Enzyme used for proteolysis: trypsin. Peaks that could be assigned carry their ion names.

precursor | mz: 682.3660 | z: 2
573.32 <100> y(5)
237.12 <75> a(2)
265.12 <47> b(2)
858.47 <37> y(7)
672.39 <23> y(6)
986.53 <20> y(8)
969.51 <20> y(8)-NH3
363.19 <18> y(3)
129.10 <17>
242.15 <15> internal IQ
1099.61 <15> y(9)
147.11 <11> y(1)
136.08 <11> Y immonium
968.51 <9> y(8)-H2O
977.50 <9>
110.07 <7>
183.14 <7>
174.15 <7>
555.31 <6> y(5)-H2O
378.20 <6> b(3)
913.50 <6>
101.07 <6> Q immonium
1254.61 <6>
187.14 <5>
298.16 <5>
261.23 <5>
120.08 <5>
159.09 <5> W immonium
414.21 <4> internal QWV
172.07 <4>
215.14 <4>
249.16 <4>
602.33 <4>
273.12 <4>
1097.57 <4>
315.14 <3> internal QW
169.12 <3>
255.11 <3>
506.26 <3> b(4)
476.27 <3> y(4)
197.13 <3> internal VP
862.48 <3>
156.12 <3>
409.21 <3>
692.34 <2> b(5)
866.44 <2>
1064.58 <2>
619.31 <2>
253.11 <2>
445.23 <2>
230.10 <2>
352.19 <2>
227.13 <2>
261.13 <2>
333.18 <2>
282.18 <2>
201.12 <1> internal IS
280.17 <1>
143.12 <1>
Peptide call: TYIQWVPISEK
Match confidence: 99%
Mass error: -0.7 ppm
Bond coverage: 8 of 10
Precursor neutral mass: 1362.717 Da
Order not fixed by the main ion series: T1-Y2, S9-E10